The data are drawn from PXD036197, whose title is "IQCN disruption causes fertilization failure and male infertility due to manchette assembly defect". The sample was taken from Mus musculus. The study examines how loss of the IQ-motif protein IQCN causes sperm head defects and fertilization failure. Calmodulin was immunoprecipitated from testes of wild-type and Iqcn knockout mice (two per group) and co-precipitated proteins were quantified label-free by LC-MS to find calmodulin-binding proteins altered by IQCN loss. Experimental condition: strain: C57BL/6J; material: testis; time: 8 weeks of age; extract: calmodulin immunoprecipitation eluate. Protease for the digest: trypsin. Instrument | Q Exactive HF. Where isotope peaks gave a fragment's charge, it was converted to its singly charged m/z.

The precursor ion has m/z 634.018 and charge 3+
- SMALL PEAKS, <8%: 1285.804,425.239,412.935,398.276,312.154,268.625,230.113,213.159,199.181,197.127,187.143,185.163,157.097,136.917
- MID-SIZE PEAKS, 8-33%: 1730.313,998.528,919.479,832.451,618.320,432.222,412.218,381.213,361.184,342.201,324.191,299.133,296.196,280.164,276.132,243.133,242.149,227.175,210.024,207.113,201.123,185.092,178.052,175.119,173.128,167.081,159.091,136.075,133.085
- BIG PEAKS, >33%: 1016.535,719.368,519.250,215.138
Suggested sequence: EIVLTQSIPSLTVSAGER, probability 0.99
Elemental formula: C82H142N22O29
Calculated monoisotopic mass: 1899.0313 Da
Matched intensity: 62%
Cleavages seen: 11 of 17
From protein: Immunoglobulin kappa variable 8-16 (Igkv8-16, A0A0G2JDG9)
Location: 21-38
Taxon: Mus musculus
Termini: one end was not made by the enzyme
Peaks accounted for: 175.119 y1 +R, 361.184 y3 +GE, 432.222 y4 +A, 519.250 y5 +S, 618.320 y6 +V, 719.368 y7 +T, 832.451 y8 +L, 919.479 y9 +S, 1016.535 y10 +P, 243.133 b2 +EI, 342.201 b3 +V, 998.528 y10-H2O, 324.191 b3-H2O, 215.138 a2, 157.097 int(PS-CO), 167.081 int(PS-H2O), 173.128 int(SI-CO), 185.092 int(PS), 185.163 int(IV-CO), 201.123 int(SI), 213.159 int(IV), 230.113 int(TQ)